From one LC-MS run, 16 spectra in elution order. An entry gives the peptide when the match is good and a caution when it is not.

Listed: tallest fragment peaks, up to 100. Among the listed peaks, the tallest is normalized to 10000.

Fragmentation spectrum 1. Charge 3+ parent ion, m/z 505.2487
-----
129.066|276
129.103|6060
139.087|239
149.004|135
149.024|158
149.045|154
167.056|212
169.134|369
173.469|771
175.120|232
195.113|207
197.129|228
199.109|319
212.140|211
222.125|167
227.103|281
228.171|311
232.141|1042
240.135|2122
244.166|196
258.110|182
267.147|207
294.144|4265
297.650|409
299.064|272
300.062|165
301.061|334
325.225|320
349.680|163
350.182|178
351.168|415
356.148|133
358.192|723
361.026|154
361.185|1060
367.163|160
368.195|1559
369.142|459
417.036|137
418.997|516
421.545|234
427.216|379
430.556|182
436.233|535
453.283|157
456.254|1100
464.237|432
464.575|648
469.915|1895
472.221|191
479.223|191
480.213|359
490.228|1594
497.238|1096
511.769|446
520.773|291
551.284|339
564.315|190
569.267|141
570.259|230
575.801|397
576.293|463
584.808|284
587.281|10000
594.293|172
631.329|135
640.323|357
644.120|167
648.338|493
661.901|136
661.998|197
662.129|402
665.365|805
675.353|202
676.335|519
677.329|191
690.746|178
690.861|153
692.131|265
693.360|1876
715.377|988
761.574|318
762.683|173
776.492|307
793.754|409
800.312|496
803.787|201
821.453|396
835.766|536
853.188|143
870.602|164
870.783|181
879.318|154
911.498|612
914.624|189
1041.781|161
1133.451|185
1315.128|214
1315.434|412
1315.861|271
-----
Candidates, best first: unassigned

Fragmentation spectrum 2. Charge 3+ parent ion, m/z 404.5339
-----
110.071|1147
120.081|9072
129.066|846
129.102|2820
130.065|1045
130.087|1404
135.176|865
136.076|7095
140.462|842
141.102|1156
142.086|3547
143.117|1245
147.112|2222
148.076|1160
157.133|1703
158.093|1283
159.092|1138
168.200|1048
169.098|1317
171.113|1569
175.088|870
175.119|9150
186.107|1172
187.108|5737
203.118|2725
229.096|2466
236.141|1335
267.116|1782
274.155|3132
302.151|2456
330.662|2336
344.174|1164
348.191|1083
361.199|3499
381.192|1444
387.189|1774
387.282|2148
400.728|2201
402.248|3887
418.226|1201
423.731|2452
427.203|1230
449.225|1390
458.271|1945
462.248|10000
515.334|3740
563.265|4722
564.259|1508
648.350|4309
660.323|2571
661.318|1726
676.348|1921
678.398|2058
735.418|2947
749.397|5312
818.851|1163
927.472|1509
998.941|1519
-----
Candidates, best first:
* M[Oxidation]FAPTK[Carboxymethyl]TWR: 75%
* none of these: 25%
Assigned peaks:
175.12: y1+
361.20: y2+
462.25: y3+
648.35: y4+
749.40: y5+
423.73: y6++
564.26: b5+
158.09: y1-NH3+
344.17: y2-NH3+
302.15: b3-CH4SO+
267.12: a2+
120.08: imm. F
159.09: imm. W

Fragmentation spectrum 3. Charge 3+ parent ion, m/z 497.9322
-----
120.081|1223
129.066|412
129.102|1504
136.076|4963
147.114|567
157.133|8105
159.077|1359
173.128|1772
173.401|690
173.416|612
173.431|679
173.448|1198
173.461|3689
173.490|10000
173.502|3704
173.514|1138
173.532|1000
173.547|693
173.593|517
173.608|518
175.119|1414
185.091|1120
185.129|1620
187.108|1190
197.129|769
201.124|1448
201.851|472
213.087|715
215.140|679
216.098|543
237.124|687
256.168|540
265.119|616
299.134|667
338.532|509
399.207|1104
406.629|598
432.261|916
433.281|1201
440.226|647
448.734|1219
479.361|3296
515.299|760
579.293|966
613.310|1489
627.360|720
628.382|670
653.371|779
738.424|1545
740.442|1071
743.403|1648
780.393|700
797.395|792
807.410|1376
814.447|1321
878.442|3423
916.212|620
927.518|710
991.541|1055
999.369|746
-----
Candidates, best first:
* AITGASLADIM[Oxidation]AK[Carboxymethyl]R: 75%
* none of these: 25%
Assigned peaks:
175.12: y1+
432.26: y3+
579.29: y4+
807.41: y6+
878.44: y7+
991.54: y8+
185.13: b2+
515.30: y4-CH4SO+
628.38: y5-CH4SO+
743.40: y6-CH4SO+
814.45: y7-CH4SO+
157.13: a2+
216.10: int(GAS)

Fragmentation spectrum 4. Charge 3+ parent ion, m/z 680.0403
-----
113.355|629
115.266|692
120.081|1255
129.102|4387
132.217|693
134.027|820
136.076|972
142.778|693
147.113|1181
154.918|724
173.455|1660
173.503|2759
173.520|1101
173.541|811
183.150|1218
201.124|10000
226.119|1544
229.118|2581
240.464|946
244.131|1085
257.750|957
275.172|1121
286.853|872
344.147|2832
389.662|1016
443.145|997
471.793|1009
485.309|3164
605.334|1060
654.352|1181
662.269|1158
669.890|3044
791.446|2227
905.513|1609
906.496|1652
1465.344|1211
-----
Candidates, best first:
* DIDLDKPLADSEKLPIQK: 90%
Matched intensity: 56% | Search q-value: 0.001 | Species: Homo sapiens
Assigned peaks:
147.11: y1+
275.17: y2+
485.31: y4+
471.79: y8++
669.89: y12++
791.45: y14++
905.51: y16++
229.12: b2+
344.15: b3+
129.10: y1-H2O+
201.12: a2+
244.13: int(DK)

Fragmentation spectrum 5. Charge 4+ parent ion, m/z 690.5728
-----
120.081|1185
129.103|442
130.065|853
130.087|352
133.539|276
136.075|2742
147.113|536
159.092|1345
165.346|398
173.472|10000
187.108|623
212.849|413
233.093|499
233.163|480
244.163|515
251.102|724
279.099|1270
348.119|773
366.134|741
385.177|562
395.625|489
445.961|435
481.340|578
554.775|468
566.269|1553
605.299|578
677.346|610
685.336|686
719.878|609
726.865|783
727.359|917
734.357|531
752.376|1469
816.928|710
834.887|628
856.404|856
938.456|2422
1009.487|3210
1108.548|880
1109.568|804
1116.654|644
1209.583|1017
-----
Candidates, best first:
* YDSAPATDGSGTALGWTVAWK[Carboxymethyl]NNYR: 40%
* none of these: 60%
Assigned peaks:
566.27: y4+
752.38: y5+
938.46: y6+
1009.49: y7+
1108.55: y8+
554.78: y8++
1209.58: y9+
605.30: y9++
726.87: y11++
685.34: y18+++
279.10: b2+
366.13: b3+
348.12: b3-H2O+
251.10: a2+
136.08: imm. Y
159.09: imm. W

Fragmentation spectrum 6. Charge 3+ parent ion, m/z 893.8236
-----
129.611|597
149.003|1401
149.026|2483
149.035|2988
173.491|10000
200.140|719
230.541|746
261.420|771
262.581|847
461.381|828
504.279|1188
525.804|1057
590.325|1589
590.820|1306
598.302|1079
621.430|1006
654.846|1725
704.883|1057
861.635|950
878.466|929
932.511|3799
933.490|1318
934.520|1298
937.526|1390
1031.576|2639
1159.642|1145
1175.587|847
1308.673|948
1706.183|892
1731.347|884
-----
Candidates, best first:
* LTPRPTAAELEEVLQVN[Deamidated]SLIQTQK: 85%
* none of these: 15%
Matched intensity: 32% | Species: Homo sapiens
Assigned peaks:
504.28: y4+
932.51: y8+
1031.58: y9+
1159.64: y10+
937.53: b9+
525.80: b10++
590.33: b11++
1308.67: b12+
654.85: b12++

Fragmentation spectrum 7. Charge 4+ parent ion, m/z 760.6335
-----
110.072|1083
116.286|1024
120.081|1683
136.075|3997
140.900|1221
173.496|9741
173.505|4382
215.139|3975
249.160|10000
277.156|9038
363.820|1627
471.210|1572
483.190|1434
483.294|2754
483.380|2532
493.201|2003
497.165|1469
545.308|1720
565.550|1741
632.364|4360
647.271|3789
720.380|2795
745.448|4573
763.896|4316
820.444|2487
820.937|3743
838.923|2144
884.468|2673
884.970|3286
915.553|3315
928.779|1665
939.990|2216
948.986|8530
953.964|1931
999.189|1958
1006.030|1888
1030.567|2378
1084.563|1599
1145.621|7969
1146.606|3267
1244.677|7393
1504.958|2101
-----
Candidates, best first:
* ELTTEIDNNIEQISSYK[Carboxymethyl]SEITELRR: 35%
* none of these: 65%
Assigned peaks:
720.38: y11++
763.90: y12++
820.44: y13++
884.47: y14++
948.99: y15++
939.99: y15-H2O++
215.14: a2+
136.08: imm. Y
884.97: y14++ isotope

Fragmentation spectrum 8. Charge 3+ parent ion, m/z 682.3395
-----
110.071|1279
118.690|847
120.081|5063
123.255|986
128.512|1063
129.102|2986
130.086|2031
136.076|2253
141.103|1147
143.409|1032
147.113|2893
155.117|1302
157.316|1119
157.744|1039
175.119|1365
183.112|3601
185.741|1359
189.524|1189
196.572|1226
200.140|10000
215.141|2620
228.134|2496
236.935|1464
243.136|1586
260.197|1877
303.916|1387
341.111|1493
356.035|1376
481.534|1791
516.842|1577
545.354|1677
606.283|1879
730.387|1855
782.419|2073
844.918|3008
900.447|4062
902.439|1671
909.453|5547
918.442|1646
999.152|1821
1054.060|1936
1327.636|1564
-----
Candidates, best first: no reliable match

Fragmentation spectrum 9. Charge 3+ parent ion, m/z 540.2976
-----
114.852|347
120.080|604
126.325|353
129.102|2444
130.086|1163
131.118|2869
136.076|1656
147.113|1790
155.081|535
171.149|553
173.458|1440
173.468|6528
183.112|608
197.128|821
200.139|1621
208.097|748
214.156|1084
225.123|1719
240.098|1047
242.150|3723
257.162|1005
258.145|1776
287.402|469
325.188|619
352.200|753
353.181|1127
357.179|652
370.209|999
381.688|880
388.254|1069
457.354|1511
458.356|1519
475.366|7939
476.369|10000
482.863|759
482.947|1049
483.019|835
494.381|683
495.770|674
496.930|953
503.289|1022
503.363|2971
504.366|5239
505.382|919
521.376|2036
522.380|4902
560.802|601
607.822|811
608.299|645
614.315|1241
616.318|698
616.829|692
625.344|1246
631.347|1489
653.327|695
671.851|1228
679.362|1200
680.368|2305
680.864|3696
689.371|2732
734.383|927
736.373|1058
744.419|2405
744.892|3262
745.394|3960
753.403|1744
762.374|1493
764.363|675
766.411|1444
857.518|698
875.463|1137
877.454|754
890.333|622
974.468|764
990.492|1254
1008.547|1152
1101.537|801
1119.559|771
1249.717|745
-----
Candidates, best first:
* IQQLQEILQDLQK and a sodium ion in place of a proton (+21.982 Da), position not fixed by the fragments: 90%
Species: Homo sapiens
Assigned peaks:
147.11: y1+
388.25: y3+
503.29: y4+
631.35: y5+
744.42: y6+
857.52: y7+
1008.55: y8+
625.34: y10++
689.37: y11++
753.40: y12++
242.15: b2+
370.21: b3+
762.37: b6+
875.46: b7+
129.10: y1-H2O+
130.09: y1-NH3+
257.16: y2-H2O+
258.15: y2-NH3+
614.32: y5-NH3+
495.77: y8-H2O++
1119.56: y9-NH3+
616.83: y10-NH3++
680.37: y11-H2O++
680.86: y11-NH3++
744.89: y12-NH3++
225.12: b2-NH3+
352.20: b3-H2O+
353.18: b3-NH3+
214.16: a2+
734.38: a6+
357.18: int(LQD)
745.39: y12-NH3++ isotope

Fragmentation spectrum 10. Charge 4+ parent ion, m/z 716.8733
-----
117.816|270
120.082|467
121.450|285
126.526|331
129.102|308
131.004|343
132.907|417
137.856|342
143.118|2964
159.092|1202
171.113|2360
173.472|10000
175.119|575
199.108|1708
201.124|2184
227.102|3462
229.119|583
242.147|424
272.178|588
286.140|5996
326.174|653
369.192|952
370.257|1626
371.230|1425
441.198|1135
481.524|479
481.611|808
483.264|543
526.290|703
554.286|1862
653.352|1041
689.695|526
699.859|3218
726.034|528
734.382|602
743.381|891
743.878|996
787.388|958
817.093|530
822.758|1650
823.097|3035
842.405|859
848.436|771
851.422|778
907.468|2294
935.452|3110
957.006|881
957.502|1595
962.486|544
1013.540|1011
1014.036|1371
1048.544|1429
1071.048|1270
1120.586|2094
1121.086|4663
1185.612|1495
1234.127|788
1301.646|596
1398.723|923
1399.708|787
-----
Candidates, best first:
* GLDIPEVDLVIQSSPPK[Carboxymethyl]DVESYIHR: 50%
* none of these: 50%
Assigned peaks:
175.12: y1+
1301.65: y10+
1398.72: y11+
699.86: y11++
743.38: y12++
907.47: y15++
957.01: y16++
1013.54: y17++
1071.05: y18++
1120.59: y19++
822.76: y21+++
171.11: b2+
286.14: b3+
787.39: y6-NH3+
842.41: y14-NH3++
143.12: a2+
326.17: int(DIP)
441.20: int(PEVD)
554.29: int(PEVDL)
653.35: int(PEVDLV)
743.88: y12++ isotope
823.10: y21+++ isotope
957.50: y16++ isotope
1014.04: y17++ isotope
1121.09: y19++ isotope

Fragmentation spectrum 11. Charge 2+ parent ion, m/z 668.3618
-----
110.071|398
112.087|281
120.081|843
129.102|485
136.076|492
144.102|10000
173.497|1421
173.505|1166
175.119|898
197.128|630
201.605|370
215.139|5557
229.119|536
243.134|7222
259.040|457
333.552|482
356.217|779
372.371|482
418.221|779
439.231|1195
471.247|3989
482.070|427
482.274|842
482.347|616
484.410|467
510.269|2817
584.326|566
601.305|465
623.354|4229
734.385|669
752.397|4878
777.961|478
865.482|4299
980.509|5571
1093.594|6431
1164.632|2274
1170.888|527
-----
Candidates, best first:
* [Acetyl]-LSLDIEIATYR: 85%
* none of these: 15%
Matched intensity: 68% | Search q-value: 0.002 | Species: Homo sapiens
Assigned peaks:
175.12: y1+
439.23: y3+
510.27: y4+
623.35: y5+
752.40: y6+
865.48: y7+
980.51: y8+
1093.59: y9+
243.13: b2+
356.22: b3+
471.25: b4+
584.33: b5+
734.39: y6-H2O+
215.14: a2+
229.12: int(LD)
112.09: imm. R-NH3
136.08: imm. Y

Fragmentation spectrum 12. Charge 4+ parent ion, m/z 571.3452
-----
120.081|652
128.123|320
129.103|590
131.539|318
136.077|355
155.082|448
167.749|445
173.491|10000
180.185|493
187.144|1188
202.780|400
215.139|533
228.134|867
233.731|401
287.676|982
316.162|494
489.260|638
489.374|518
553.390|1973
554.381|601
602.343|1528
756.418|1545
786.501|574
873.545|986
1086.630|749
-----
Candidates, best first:
* AFRNIPGITLLNVSK[Carboxymethyl]LNILK: 35%
* none of these: 65%
Assigned peaks:
187.14: y3++
786.50: y6+
873.55: y7+
489.26: b4+
602.34: b5+
756.42: b7+
129.10: y1-H2O+
120.08: imm. F

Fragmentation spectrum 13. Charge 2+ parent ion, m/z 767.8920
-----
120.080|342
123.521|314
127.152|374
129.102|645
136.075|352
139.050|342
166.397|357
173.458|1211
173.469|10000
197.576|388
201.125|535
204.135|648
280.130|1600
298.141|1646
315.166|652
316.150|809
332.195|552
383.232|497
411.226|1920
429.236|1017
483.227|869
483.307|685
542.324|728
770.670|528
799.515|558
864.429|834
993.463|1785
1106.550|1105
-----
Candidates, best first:
* ISS[Formyl]LLEEQFQQGK: 60%
* [Formyl]-ISSLLEEQFQQGK: 25%
* none of these: 15%
Too few site-determining ions to place the modification firmly.
Species: Homo sapiens
Assigned peaks, taking the likeliest candidate:
204.14: y2+
332.20: y3+
864.43: y7+
993.46: y8+
1106.55: y9+
201.13: b2+
316.15: b3+
429.24: b4+
542.32: b5+
129.10: y1-H2O+
315.17: y3-NH3+
298.14: b3-H2O+
411.23: b4-H2O+
120.08: imm. F

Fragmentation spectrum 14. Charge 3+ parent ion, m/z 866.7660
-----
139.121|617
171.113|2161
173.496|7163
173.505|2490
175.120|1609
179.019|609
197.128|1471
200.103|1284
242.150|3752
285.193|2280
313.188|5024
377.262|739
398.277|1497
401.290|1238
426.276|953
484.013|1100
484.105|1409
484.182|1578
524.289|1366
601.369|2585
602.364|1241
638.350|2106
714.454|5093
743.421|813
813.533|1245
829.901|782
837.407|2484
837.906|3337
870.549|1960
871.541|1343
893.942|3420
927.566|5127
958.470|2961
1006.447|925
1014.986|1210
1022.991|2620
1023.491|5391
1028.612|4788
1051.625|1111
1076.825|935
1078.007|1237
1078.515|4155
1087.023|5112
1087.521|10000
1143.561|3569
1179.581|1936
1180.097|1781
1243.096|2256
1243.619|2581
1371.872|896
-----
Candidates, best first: no confident match

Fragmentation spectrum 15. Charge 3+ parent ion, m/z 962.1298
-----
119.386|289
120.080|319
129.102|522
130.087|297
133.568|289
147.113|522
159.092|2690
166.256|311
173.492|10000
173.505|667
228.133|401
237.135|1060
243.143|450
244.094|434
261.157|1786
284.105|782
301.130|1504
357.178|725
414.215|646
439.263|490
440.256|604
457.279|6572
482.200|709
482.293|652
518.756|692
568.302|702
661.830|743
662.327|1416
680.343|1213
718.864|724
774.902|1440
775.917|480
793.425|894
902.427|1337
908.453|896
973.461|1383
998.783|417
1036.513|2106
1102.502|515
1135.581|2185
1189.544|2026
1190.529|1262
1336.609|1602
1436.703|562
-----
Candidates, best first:
* VHNESILDQVWNIFSEAS[Formyl]NSEPVNK: 45%
* VHNESILDQVWNIFSEASNS[Formyl]EPVNK: 45%
Too few site-determining ions to place the modification firmly.
Species: Homo sapiens
Assigned peaks, taking the likeliest candidate:
147.11: y1+
261.16: y2+
457.28: y4+
902.43: y8+
973.46: y9+
1102.50: y10+
1189.54: y11+
1336.61: y12+
237.14: b2+
680.34: b6+
793.43: b7+
908.45: b8+
1036.51: b9+
518.76: b9++
1135.58: b10+
568.30: b10++
774.90: b13++
129.10: y1-H2O+
130.09: y1-NH3+
440.26: y4-NH3+
662.33: b6-H2O+
228.13: int(QV)
244.09: int(NE)
301.13: int(WN)
357.18: int(LDQ)
414.22: int(QVW)
120.08: imm. F
159.09: imm. W

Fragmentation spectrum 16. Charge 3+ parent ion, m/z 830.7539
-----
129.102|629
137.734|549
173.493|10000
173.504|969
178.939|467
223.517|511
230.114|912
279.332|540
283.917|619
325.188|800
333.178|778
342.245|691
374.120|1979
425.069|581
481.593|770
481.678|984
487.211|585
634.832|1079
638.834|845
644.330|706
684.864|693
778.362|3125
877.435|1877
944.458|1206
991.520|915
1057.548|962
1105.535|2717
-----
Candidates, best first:
* [Formyl]-SEEIKDTILQTVDLVSQETGEK: 35%
* none of these: 65%
Assigned peaks:
333.18: y3+
778.36: y7+
877.44: y8+
1105.54: y10+
374.12: b3+
487.21: b4+
944.46: b8+
1057.55: b9+
129.10: y1-H2O+
644.33: y12-H2O++
634.83: b11-H2O++
230.11: int(QT)

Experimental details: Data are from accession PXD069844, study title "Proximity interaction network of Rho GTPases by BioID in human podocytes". This one is from Homo sapiens. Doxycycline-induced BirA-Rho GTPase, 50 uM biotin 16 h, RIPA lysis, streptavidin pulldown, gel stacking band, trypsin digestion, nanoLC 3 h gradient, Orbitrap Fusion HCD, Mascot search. Sample conditions: material: immortalized podocytes, streptavidin pulldown. The peptides come from proteins digested with trypsin. Instrument of acquisition: Orbitrap Fusion.